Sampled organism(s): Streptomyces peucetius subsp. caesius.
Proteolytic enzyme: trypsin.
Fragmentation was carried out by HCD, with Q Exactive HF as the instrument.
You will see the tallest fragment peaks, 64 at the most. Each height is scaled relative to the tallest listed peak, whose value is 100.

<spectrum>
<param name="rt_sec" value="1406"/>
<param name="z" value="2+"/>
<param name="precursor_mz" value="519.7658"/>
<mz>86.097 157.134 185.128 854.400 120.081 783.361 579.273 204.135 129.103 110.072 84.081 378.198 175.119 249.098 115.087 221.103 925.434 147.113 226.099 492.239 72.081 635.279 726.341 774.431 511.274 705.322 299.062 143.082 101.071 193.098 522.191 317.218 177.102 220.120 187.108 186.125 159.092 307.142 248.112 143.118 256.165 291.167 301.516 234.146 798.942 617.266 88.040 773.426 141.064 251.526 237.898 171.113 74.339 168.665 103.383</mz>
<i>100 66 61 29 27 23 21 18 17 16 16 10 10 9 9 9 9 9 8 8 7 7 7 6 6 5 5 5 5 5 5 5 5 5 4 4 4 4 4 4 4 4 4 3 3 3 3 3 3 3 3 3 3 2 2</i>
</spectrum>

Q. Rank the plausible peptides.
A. LAAGFSNSGSK
ID confidence: 0.99

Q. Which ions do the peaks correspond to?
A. 84.081 -> imm K-NH3, 86.097 -> imm L/I, 115.087 -> internal AA-CO, 120.081 -> imm F, 129.103 -> y1-H2O+, 143.082 -> internal AA, 147.113 -> y1+, 157.134 -> a2+, 185.128 -> b2+, 234.146 -> y2+, 256.165 -> b3+, 291.167 -> y3+, 378.198 -> y4+, 492.239 -> y5+, 579.273 -> y6+, 726.341 -> y7+, 783.361 -> y8+, 854.400 -> y9+, 925.434 -> y10+

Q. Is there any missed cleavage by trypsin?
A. Missed cleavages: none.

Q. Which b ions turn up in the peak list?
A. b2 and b3.